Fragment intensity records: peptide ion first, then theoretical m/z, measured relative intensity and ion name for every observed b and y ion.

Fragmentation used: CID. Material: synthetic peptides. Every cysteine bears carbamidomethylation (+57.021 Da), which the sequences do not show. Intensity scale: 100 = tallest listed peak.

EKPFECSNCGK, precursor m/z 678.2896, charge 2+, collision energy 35
[
1098.434 100% <y9>
549.721 76% <y9^2>
725.271 16% <y6>
613.768 14% <y10^2>
854.313 12% <y7>
1001.382 6% <y8>
565.240 5% <y5>
631.309 5% <b5>
364.165 2% <y3>
478.208 2% <y4>
502.266 2% <b4>
576.726 2% <b9^2>
605.237 2% <b10^2>
791.339 2% <b6>
1209.466 2% <b10>
258.145 1% <b2>
]

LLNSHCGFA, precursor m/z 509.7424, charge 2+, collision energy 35
[
465.219 100% <b8^2>
792.309 29% <y7>
227.175 9% <b2>
454.175 5% <y4>
678.266 4% <y6>
782.361 4% <b7>
396.658 3% <y7^2>
565.309 3% <b5>
929.430 3% <b8>
237.123 2% <y2>
294.145 2% <y3>
341.218 2% <b3>
453.200 2% <y8^2>
591.234 2% <y5>
905.393 2% <y8>
725.340 1% <b6>
]

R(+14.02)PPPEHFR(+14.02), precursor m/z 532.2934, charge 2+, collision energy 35
[
473.262 100% <y3>
875.452 91% <b7>
591.325 88% <b5>
447.235 84% <y7^2>
189.135 81% <y1>
893.463 79% <y7>
364.696 53% <b6^2>
398.709 47% <y6^2>
728.384 41% <b6>
438.230 36% <b7^2>
796.410 26% <y6>
268.177 25% <b2>
365.230 20% <b3>
301.656 15% <y4^2>
699.357 14% <y5>
462.282 12% <b4>
602.305 9% <y4>
296.166 7% <b5^2>
350.182 5% <y5^2>
]

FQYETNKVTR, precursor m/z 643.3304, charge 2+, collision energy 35
[
1010.494 100% <b8>
505.751 58% <b8^2>
276.134 42% <b2>
847.463 38% <y7>
718.421 34% <y6>
617.373 18% <y5>
375.235 11% <y3>
569.796 11% <y9^2>
439.198 7% <b3>
503.330 6% <y4>
568.240 4% <b4>
1111.542 4% <b9>
359.714 3% <y6^2>
669.288 1% <b5>
911.426 1% <b7>
]

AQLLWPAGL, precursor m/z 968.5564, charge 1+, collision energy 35
[
612.350 100% <b5>
543.293 31% <y5>
357.213 26% <y4>
780.440 12% <b7>
837.462 11% <b8>
426.271 6% <b4>
656.377 4% <y6>
709.403 3% <b6>
313.187 2% <b3>
769.461 2% <y7>
]

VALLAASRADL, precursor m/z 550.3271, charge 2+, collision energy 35
[
484.780 100% <b10^2>
632.336 51% <y6>
703.373 39% <y7>
853.525 38% <b9>
782.488 34% <b8>
539.355 32% <b6>
468.318 27% <b5>
968.552 25% <b10>
561.299 21% <y5>
397.281 16% <b4>
318.166 15% <y3>
474.267 14% <y4>
247.129 13% <y2>
284.197 13% <b3>
465.274 12% <y9^2>
391.748 11% <b8^2>
816.457 11% <y8>
500.793 8% <y10^2>
626.387 8% <b7>
929.541 6% <y9>
427.266 5% <b9^2>
171.113 3% <b2>
352.190 2% <y7^2>
408.732 2% <y8^2>
1000.579 1% <y10>
]

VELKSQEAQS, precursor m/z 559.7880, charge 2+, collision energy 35
[
507.267 100% <b9^2>
885.468 29% <b8>
890.458 21% <y8>
229.118 19% <b2>
814.430 14% <b7>
685.388 11% <b6>
470.297 9% <b4>
649.279 9% <y6>
777.374 9% <y7>
342.202 8% <b3>
434.188 8% <y4>
443.237 8% <b8^2>
234.108 4% <y2>
305.146 3% <y3>
445.733 2% <y8^2>
343.198 1% <b6^2>
510.254 1% <y9^2>
1013.526 1% <b9>
]

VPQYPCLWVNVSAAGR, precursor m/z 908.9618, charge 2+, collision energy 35
[
1329.673 100% <y12>
859.428 53% <y15^2>
959.506 21% <y9>
746.872 18% <y13^2>
488.250 16% <b4>
665.340 16% <y12^2>
674.358 15% <y7>
773.426 15% <y8>
461.247 11% <y5>
1492.737 11% <y13>
1143.566 8% <b9>
858.418 7% <b7>
1232.620 7% <y11>
810.901 6% <y14^2>
1044.497 6% <b8>
1072.590 5% <y10>
1620.795 5% <y14>
1356.677 4% <b11>
374.215 3% <y4>
560.315 3% <y6>
325.187 2% <b3>
745.334 2% <b6>
1257.609 2% <b10>
1514.746 2% <b13>
303.178 1% <y3>
616.814 1% <y11^2>
1585.783 1% <b14>
1642.805 1% <b15>
]

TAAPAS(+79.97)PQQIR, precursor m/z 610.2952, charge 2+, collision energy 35
[
488.734 100% <y8^2>
524.253 28% <y9^2>
440.208 12% <y7^2>
579.217 10% <b6>
976.461 8% <y8>
641.373 5% <y5>
244.129 4% <b3>
288.203 2% <y2>
416.262 2% <y3>
808.371 2% <y6>
559.771 1% <y10^2>
879.408 1% <y7>
1045.471 1% <b10>
]